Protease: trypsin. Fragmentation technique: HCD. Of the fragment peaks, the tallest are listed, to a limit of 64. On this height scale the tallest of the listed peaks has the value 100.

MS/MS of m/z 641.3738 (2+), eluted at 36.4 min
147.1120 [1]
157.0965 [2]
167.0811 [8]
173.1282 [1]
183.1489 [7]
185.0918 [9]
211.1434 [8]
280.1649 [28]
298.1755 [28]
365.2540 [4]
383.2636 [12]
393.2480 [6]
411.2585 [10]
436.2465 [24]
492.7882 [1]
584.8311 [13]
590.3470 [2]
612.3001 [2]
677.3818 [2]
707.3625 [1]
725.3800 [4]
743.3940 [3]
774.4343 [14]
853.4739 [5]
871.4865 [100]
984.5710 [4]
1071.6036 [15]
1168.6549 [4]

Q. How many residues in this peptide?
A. Number of residues: 12.

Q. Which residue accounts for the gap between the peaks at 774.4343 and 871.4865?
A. They sit 97.0522 apart, and that matches proline (P) (residue mass 97.0528).

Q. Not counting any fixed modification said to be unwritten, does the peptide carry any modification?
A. No reportable modification.

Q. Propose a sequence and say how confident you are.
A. IPSLPPSTQTLK (0.99)

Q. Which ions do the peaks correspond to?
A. 147.1120: y(1) | 590.3470: y(5) | 677.3818: y(6) | 774.4343: y(7) | 871.4865: y(8) | 436.2465: y(8) 2+ | 984.5710: y(9) | 492.7882: y(9) 2+ | 1071.6036: y(10) | 1168.6549: y(11) | 584.8311: y(11) 2+ | 211.1434: b(2) | 298.1755: b(3) | 411.2585: b(4) | 853.4739: y(8)-H2O | 280.1649: b(3)-H2O | 393.2480: b(4)-H2O | 183.1489: a(2) | 383.2636: a(4) | 157.0965: int PS-CO | 167.0811: int PS-H2O | 185.0918: int PS | 612.3001: int PPSTQT

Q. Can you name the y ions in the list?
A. y1, y5, y6, y7, y8, y9, y10 and y11.

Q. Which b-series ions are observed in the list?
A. b2, b3 and b4.